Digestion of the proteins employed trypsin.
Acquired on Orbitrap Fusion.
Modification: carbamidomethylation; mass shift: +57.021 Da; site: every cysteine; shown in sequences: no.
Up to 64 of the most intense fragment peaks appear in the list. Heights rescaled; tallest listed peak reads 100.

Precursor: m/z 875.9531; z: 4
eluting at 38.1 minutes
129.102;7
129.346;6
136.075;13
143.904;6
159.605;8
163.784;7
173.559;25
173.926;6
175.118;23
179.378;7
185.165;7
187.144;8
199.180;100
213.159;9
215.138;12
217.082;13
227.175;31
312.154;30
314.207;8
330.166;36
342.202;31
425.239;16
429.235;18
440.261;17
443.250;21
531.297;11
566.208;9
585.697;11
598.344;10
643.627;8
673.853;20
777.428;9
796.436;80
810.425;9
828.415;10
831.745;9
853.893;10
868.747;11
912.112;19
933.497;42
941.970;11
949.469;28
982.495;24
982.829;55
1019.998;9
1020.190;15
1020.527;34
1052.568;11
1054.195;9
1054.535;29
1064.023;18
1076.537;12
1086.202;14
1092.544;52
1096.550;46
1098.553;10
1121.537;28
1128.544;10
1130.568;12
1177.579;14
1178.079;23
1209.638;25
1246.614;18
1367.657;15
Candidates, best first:
- LLDTLVLNQHLDKDYSTNAHLYHPTFYLR (99%)
Modified residues: none
Formula: C161H242N42O46
Calculated monoisotopic mass: 3499.7888 Da
Mass error: -1.6 ppm
Share of listed intensity explained: 63%
Cleavages seen: 13 of 28
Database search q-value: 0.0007
Precursor neutral mass: 3499.783 Da
Marked peaks:
ion	m/z
imm Y	136.075
y1	175.118
int LV-CO	185.165
int TL-CO	187.144
a2	199.180
int LV	213.159
int TL	215.138
int DT	217.082
b2	227.175
int LDT-H2O	312.154
a3	314.207
int LDT	330.166
b3	342.202
b4-H2O	425.239
int DTLV	429.235
b4	443.250
y10++	673.853
y6	796.436
y7	933.497
y15++	941.970
y23+++	949.469
y24+++	982.495
y24+++ 13C	982.829
y25+++	1020.190
y25+++ 13C	1020.527
y8	1096.550
y19++	1177.579
y19++ 13C	1178.079
y9	1209.638